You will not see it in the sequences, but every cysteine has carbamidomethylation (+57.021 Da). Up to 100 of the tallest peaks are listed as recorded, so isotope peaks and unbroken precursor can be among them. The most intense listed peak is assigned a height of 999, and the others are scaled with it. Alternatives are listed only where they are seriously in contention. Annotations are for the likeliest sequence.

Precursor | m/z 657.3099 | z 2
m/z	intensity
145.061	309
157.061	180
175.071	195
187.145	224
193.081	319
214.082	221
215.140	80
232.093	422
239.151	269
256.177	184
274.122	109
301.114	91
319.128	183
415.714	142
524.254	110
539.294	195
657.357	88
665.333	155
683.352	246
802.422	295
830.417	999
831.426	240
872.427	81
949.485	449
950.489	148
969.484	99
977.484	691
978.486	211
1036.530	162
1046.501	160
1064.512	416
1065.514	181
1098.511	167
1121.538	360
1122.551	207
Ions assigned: {"193.081": "y2", "256.177": "b2", "539.294": "b5", "683.352": "b7", "830.417": "b8", "415.714": "b8^2", "977.484": "b9", "1064.512": "b10", "1121.538": "b11", "175.071": "y2-H2O", "232.093": "y3-H2O", "319.128": "y4-H2O", "239.151": "b2-NH3", "665.333": "b7-H2O", "1046.501": "b10-H2O", "802.422": "a8", "949.485": "a9", "145.061": "int GS", "831.426": "b8 isotope", "950.489": "a9 isotope", "978.486": "b9 isotope", "1065.514": "b10 isotope", "1122.551": "b11 isotope"}
Peptide candidates: {"VRPADGSFFSGSS": "confident, 99%"}
Elemental formula: C57H84N16O20
Precursor error: +0.4 ppm
Share of listed intensity explained: 81%
Bond coverage: 7 of 12
Organism: Hypsibius exemplaris
Precursor neutral mass: 1312.605 Da
Stretches of unproven order: V1-R2, P3-D5, G6-S7

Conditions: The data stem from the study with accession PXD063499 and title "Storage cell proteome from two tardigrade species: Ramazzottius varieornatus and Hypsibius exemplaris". Organisms in this study: Ramazzottius varieornatus and Hypsibius exemplaris. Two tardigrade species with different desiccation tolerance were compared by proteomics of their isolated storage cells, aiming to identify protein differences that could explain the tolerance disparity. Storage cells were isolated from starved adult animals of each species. Recorded for this sample: material: storage cells; treatment: starved 48 h. Protease: trypsin. Mass spectrometer: Orbitrap Exploris 480. Fragmentation method: HCD.